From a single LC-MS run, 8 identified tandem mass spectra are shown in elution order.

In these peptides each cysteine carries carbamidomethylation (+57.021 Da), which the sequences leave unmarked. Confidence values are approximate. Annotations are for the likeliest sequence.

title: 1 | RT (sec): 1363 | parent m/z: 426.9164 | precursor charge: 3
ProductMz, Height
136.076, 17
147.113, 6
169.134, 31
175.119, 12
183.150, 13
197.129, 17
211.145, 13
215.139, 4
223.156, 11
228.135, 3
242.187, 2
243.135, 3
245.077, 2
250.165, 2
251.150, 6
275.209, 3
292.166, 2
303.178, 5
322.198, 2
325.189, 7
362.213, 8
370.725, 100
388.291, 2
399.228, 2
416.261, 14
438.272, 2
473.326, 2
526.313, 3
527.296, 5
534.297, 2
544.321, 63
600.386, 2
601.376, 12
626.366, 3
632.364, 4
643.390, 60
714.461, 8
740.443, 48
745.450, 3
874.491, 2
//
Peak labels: 147.113 -> y1 +K, 275.209 -> y2 +K, 388.291 -> y3 +I, 632.364 -> y5 +DE, 745.450 -> y6 +I, 874.491 -> y7 +E, 292.166 -> b2 +YK, 534.297 -> b4 +LE, 250.165 -> y4-H2O++, 136.076 -> Y immonium
Best candidate: YKLEIDEIKK
Probability correct: 0.90
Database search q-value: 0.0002
Probably co-isolated: LPVQLQR, 2+, precursor 427.27. Ions: 175.119 -> y1, 211.145 -> b2, 303.178 -> y2, 416.261 -> y3, 438.272 -> b4, 544.321 -> y4, 643.390 -> y5, 740.443 -> y6

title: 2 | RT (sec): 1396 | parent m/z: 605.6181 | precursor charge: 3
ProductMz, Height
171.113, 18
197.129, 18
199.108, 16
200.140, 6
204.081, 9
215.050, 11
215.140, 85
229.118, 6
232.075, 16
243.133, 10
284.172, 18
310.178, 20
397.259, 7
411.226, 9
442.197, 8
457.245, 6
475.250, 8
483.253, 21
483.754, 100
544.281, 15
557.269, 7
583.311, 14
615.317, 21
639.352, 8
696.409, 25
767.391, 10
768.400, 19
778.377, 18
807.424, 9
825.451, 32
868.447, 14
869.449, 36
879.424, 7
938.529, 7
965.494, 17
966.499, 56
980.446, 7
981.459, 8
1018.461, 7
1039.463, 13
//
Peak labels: 284.172 -> y2 +HK, 397.259 -> y3 +L, 696.409 -> y6 +GEI, 825.451 -> y7 +E, 938.529 -> y8 +I, 232.075 -> b2 +AC, 807.424 -> y7-H2O, 204.081 -> a2
Best candidate: ACENGGSSNIEGEILHK
Probability correct: 0.90
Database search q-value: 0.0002
Probably co-isolated: EIPTENITYK, 2+, precursor 604.32. Ions: 243.133 -> b2, 310.178 -> y2, 411.226 -> y3, 767.391 -> y6, 868.447 -> y7, 965.494 -> y8

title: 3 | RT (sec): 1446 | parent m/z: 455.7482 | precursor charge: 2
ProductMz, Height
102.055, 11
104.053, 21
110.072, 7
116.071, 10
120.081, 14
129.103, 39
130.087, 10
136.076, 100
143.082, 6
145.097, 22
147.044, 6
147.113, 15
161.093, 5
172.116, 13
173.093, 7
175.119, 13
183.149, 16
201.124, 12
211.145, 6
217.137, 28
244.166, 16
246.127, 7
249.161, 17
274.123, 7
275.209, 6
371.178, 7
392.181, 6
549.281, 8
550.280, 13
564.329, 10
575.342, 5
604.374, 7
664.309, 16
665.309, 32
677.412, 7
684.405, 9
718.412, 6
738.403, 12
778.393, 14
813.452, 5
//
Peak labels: 147.113 -> y1 +K, 575.342 -> y5, 738.403 -> y6 +Y, 173.093 -> b2 +TA, 129.103 -> y1-H2O, 130.087 -> y1-NH3, 145.097 -> a2, 392.181 -> internal-YLD, 136.076 -> Y immonium
Best candidate: TAYLDLSK
Probability correct: 0.90
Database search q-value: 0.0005

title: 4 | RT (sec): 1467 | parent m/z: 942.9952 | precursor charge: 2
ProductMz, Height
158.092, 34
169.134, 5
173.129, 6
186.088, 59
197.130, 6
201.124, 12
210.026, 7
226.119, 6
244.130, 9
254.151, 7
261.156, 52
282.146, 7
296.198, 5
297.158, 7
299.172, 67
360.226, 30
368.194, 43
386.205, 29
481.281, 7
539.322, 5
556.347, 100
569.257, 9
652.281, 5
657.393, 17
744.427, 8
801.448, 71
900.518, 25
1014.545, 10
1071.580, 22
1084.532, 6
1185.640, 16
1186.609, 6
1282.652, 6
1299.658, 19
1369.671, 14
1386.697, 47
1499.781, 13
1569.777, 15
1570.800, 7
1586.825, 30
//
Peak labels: 261.156 -> y2 +NK, 360.226 -> y3 +V, 556.347 -> y5 +PV, 657.393 -> y6 +T, 744.427 -> y7 +S, 801.448 -> y8 +G, 900.518 -> y9 +V, 1071.580 -> y11 +GN, 1299.658 -> y13 +NN, 1386.697 -> y14 +S, 1499.781 -> y15 +L, 1586.825 -> y16 +S, 186.088 -> b2 +NA, 299.172 -> b3 +I, 386.205 -> b4 +S, 1084.532 -> b11, 244.130 -> y2-NH3, 539.322 -> y5-NH3, 1282.652 -> y13-NH3, 1369.671 -> y14-NH3, 1569.777 -> y16-NH3, 282.146 -> b3-NH3, 368.194 -> b4-H2O, 481.281 -> b5-H2O, 158.092 -> a2, 169.134 -> internal-PV-CO, 173.129 -> internal-IS-CO, 197.130 -> internal-PV, 201.124 -> internal-IS, 296.198 -> internal-PVV
Best candidate: NAISLSNNGNVGSTPVVNK
Probability correct: 0.99
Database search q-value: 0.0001

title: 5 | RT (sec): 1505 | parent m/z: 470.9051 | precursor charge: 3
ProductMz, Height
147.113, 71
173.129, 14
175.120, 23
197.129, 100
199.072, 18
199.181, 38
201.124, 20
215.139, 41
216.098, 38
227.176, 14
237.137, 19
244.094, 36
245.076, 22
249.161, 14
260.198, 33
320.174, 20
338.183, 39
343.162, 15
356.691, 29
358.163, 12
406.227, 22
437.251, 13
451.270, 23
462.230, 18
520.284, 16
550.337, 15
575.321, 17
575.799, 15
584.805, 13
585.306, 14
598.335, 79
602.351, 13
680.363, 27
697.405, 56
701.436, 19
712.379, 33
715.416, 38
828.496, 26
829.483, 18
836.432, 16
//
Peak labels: 147.113 -> y1 +K, 260.198 -> y2 +L, 602.351 -> y5 +NDL, 829.483 -> y7 +NL
Best candidate: NDNTHNLNDLLK
Probability correct: 0.90
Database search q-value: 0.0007

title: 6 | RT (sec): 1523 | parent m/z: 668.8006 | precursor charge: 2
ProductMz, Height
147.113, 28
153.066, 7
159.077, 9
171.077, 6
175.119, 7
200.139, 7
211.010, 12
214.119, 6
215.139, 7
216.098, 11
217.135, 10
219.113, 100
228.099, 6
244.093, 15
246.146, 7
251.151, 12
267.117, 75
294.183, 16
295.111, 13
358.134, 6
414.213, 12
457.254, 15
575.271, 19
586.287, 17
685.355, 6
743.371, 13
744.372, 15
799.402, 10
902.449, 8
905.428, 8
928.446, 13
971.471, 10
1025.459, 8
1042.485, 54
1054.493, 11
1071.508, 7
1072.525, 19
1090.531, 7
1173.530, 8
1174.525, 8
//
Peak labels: 147.113 -> y1 +K, 294.183 -> y2 +F, 586.287 -> y4 +EY, 685.355 -> y5 +V, 799.402 -> y6 +N, 928.446 -> y7 +E, 1042.485 -> y8 +N, 1173.530 -> y9 +M, 295.111 -> b2 +YM, 1025.459 -> y8-NH3, 267.117 -> a2, 358.134 -> internal-NEN, 1174.525 -> y9 iso1
Best candidate: YMNENVEYFK
Probability correct: 0.99
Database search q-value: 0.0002

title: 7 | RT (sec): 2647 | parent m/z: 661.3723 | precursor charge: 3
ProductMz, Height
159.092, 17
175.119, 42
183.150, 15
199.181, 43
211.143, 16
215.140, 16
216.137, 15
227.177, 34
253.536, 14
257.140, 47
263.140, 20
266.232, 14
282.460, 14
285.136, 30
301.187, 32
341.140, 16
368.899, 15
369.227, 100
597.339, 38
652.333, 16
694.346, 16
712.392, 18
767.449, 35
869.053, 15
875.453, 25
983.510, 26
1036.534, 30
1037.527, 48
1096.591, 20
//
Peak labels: 175.119 -> y1 +R, 369.227 -> y3 +PP, 597.339 -> y5 +ID, 767.449 -> y7 +GI, 712.392 -> b6, 875.453 -> b7 +Y, 215.140 -> a2
Best candidate: LEQDLIYLGGLGIIDPPR
Probability correct: 0.90
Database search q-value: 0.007

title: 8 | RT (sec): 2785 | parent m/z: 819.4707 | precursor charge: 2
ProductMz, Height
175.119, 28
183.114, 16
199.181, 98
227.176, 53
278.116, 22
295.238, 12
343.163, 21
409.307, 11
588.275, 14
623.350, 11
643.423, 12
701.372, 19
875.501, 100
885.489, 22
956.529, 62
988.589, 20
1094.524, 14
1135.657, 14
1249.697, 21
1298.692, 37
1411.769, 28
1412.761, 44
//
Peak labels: 175.119 -> y1 +R, 588.275 -> y4 +YSY, 701.372 -> y5 +L, 885.489 -> y7 +AI, 956.529 -> y8 +A, 1298.692 -> y11 +DNL, 1411.769 -> y12 +I, 227.176 -> b2 +II, 199.181 -> a2, 343.163 -> internal-IDN, 1412.761 -> y12 iso1
Best candidate: IIIDNLAAILYSYR
Probability correct: 0.99
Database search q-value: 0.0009

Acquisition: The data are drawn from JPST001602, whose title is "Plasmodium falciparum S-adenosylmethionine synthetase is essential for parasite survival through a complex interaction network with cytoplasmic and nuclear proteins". Experimental condition: organism: Plasmodium falciparum; strain: NF54; extract: streptavidin pull-down of biotinylated proteins; method: nanoLC-MS/MS Orbitrap Exploris 480 DDA positive mode. The digest was prepared with trypsin. Ions fragmented via HCD.